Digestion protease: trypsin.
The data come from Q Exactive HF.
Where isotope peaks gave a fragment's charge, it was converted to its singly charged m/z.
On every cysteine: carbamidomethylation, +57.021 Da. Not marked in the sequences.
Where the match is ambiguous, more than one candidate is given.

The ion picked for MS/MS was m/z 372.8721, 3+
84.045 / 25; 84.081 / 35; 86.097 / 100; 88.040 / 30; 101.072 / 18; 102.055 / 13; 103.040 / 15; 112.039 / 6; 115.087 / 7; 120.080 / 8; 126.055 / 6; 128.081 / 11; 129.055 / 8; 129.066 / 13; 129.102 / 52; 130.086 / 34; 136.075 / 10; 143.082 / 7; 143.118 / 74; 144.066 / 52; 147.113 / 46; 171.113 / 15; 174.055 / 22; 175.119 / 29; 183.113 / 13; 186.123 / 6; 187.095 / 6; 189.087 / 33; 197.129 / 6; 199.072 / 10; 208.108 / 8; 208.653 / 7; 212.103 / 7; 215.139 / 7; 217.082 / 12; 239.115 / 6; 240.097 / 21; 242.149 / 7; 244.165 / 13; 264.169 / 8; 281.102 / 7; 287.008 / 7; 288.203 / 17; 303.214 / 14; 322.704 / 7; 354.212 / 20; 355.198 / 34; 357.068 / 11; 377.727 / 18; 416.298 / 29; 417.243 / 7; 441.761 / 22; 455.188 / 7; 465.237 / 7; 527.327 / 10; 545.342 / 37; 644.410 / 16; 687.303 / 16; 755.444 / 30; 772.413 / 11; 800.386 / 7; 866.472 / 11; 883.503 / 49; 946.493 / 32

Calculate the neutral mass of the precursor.
From (m/z − 1.00728) × 3 we get 1115.594 Da.

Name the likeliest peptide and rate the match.
DTQQVELRK, 99%

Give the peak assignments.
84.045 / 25 immonium E-H2O; 84.081 / 35 immonium K-NH3; 86.097 / 100 immonium L/I; 88.040 / 30 a1; 101.072 / 18 immonium Q; 102.055 / 13 immonium E; 103.040 / 15 ?; 112.039 / 6 ?; 115.087 / 7 ?; 120.080 / 8 ?; 126.055 / 6 ?; 128.081 / 11 ?; 129.055 / 8 ?; 129.066 / 13 ?; 129.102 / 52 y1-H2O; 130.086 / 34 y1-NH3; 136.075 / 10 ?; 143.082 / 7 ?; 143.118 / 74 ?; 144.066 / 52 ?; 147.113 / 46 y1; 171.113 / 15 ?; 174.055 / 22 ?; 175.119 / 29 ?; 183.113 / 13 ?; 186.123 / 6 ?; 187.095 / 6 ?; 189.087 / 33 a2; 197.129 / 6 ?; 199.072 / 10 b2-H2O; 208.108 / 8 ?; 208.653 / 7 y3++; 212.103 / 7 ?; 215.139 / 7 ?; 217.082 / 12 b2; 239.115 / 6 ?; 240.097 / 21 ?; 242.149 / 7 ?; 244.165 / 13 ?; 264.169 / 8 y4-H2O++; 281.102 / 7 ?; 287.008 / 7 ?; 288.203 / 17 ?; 303.214 / 14 y2; 322.704 / 7 y5++; 354.212 / 20 ?; 355.198 / 34 ?; 357.068 / 11 ?; 377.727 / 18 ?; 416.298 / 29 y3; 417.243 / 7 ?; 441.761 / 22 y7-H2O++; 455.188 / 7 b4-H2O; 465.237 / 7 ?; 527.327 / 10 y4-H2O; 545.342 / 37 y4; 644.410 / 16 y5; 687.303 / 16 ?; 755.444 / 30 y6-NH3; 772.413 / 11 ?; 800.386 / 7 ?; 866.472 / 11 ?; 883.503 / 49 y7-NH3; 946.493 / 32 ?